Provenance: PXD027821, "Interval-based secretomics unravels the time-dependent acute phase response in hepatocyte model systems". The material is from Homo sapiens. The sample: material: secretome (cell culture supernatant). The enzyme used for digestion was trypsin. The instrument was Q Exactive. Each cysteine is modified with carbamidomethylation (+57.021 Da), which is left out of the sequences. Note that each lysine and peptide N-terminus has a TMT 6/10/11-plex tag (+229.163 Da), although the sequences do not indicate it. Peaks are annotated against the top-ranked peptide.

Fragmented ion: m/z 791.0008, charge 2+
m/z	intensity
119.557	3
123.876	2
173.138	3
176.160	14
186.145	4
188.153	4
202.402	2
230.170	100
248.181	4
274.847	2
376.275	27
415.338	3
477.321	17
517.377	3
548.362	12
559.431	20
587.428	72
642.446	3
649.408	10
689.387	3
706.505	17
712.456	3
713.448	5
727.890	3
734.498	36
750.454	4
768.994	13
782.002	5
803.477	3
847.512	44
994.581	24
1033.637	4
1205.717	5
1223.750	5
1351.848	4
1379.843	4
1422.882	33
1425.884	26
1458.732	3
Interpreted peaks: 376.275 -> y1 | 477.321 -> y2 | 548.362 -> y3 | 649.408 -> y4 | 750.454 -> y5 | 847.512 -> y6 | 994.581 -> y7 | 587.428 -> b1 | 734.498 -> b2 | 1033.637 -> b5 | 1205.717 -> b7 | 559.431 -> a1 | 706.505 -> a2 | 782.002 -> p-H2O(2+) | 230.170 -> cleaved tag
Suggested sequence: KFPTTATK
How sure: 99%
Elemental formula: C65[13C]12H128N13[15N]3O18
Theoretical neutral mass: 1579.9906 Da
Error: -2.3 ppm
Explained intensity: 72%
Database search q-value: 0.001
Organism: Homo sapiens
Observed mass: 1579.987 Da
Residues the ladder does not order: none